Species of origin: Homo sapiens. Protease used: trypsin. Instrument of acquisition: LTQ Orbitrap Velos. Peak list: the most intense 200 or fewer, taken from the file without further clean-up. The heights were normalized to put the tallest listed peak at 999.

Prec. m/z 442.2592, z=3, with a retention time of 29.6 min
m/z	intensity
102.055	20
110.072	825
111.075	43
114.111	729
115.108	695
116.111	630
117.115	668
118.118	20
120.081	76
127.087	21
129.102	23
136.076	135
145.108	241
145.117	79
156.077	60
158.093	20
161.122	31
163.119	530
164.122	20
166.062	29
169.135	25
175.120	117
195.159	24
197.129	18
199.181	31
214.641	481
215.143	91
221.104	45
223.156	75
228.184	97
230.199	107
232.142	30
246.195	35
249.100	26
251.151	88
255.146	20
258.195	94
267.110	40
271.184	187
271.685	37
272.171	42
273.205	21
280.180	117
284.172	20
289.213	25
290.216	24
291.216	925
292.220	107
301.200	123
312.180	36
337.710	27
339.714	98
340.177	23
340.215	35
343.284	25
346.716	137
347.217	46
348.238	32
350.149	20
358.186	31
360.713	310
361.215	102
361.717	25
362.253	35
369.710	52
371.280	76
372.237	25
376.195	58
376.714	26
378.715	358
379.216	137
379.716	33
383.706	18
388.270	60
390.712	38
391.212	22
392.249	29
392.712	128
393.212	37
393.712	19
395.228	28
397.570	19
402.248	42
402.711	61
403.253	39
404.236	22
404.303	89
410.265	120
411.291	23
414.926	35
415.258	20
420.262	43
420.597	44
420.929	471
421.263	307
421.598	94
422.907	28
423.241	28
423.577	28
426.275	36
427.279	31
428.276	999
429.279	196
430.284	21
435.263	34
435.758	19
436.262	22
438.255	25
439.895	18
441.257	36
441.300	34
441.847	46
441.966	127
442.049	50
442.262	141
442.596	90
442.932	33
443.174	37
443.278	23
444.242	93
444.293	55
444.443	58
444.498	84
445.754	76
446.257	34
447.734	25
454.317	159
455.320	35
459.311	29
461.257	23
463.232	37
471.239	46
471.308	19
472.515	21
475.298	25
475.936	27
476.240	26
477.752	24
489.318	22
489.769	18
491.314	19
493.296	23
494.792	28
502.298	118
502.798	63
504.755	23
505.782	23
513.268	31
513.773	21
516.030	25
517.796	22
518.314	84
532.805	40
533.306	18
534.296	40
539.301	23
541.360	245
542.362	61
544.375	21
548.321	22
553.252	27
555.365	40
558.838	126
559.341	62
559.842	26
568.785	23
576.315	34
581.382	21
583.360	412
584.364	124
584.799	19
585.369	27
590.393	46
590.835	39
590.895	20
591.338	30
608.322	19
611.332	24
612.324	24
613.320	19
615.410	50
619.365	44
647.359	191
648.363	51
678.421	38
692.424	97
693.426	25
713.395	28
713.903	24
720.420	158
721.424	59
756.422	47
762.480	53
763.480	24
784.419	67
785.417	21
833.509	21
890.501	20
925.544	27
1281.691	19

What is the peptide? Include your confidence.
(+144.10)-ILM(+15.99)EHIHK(+144.10)
Match probability: 0.99

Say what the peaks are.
[(102.055, "imm E"), (110.072, "imm H"), (111.075, "imm H+i"), (114.111, "reporter"), (115.108, "reporter"), (116.111, "reporter"), (117.115, "reporter"), (118.118, "reporter+i"), (214.641, "y2^2"), (215.143, "y2^2+i"), (223.156, "HI-CO internal"), (230.199, "a1"), (249.100, "EH-H2O internal"), (251.151, "HI internal"), (258.195, "b1"), (267.110, "EH internal"), (271.184, "y3^2"), (271.685, "y3^2+i"), (273.205, "y1-H2O"), (291.216, "y1"), (292.220, "y1+i"), (339.714, "y4^2"), (340.215, "y4^2+i"), (343.284, "a2"), (371.280, "b2"), (383.706, "b5-H2O^2"), (392.712, "b5^2"), (393.212, "b5^2+i"), (393.712, "b5^2+2i"), (395.228, "y5-H2O^2"), (404.236, "y5^2"), (410.265, "y2-H2O"), (420.929, "precursor-CH4SO^3"), (421.263, "precursor-CH4SO^3+i"), (421.598, "precursor-CH4SO^3+2i"), (428.276, "y2"), (429.279, "y2+i"), (430.284, "y2+2i"), (442.262, "precursor^3"), (442.596, "precursor^3+i"), (442.932, "precursor^3+2i"), (445.754, "y6-CH4SO^2"), (446.257, "y6-CH4SO^2+i"), (454.317, "b3-CH4SO"), (455.320, "b3-CH4SO+i"), (477.752, "y6^2"), (502.298, "y7-CH4SO^2"), (502.798, "y7-CH4SO^2+i"), (518.314, "b3"), (534.296, "y7^2"), (541.360, "y3"), (542.362, "y3+i"), (583.360, "b4-CH4SO"), (584.364, "b4-CH4SO+i"), (585.369, "b4-CH4SO+2i"), (619.365, "a4"), (647.359, "b4"), (648.363, "b4+i"), (678.421, "y4"), (720.420, "b5-CH4SO"), (721.424, "b5-CH4SO+i"), (756.422, "a5"), (784.419, "b5"), (785.417, "b5+i"), (833.509, "b6-CH4SO"), (890.501, "y6-CH4SO")]

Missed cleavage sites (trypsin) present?
None were missed.

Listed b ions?
b1, b2, b3, b4 and b5.

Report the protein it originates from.
Large ribosomal subunit protein eL19 (RPL19, P84098), residues 137 to 144.